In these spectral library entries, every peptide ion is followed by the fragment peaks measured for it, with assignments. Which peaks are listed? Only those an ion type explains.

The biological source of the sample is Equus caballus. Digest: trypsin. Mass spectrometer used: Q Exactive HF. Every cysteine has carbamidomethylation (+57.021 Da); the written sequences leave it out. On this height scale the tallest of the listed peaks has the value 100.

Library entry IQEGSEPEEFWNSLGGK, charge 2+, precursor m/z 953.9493
130.086 [7] (y1-NH3)
147.113 [19] (y1)
199.072 [34] (int SE-H2O)
199.108 [14] (int EP-CO)
204.135 [19] (y2)
217.083 [7] (int SE)
225.124 [47] (b2-NH3)
227.103 [27] (int EP)
230.114 [12] (int QE-CO)
242.150 [100] (b2)
258.109 [33] (int QE)
261.157 [52] (y3)
315.130 [13] (int QEG)
356.146 [45] (int EPE)
371.194 [24] (b3)
374.240 [24] (y4)
403.147 [14] (int EGSE)
461.274 [35] (y5)
503.215 [32] (int PEEF)
575.315 [49] (y6)
761.394 [50] (y7)
803.332 [7] (int PEEFWN)
908.469 [33] (y8)
1037.507 [22] (y9)
1246.578 [14] (y11-NH3)
1263.602 [94] (y11)
1665.736 [13] (y15)
Confidence: firm

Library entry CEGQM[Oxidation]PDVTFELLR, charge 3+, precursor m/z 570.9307
175.119 [100] (y1)
290.081 [21] (b2)
401.288 [18] (y3)
475.160 [15] (b4)
558.199 [11] (b5-CH4SO)
677.400 [12] (y5)
778.446 [53] (y6)
877.510 [15] (y7)
Confidence: good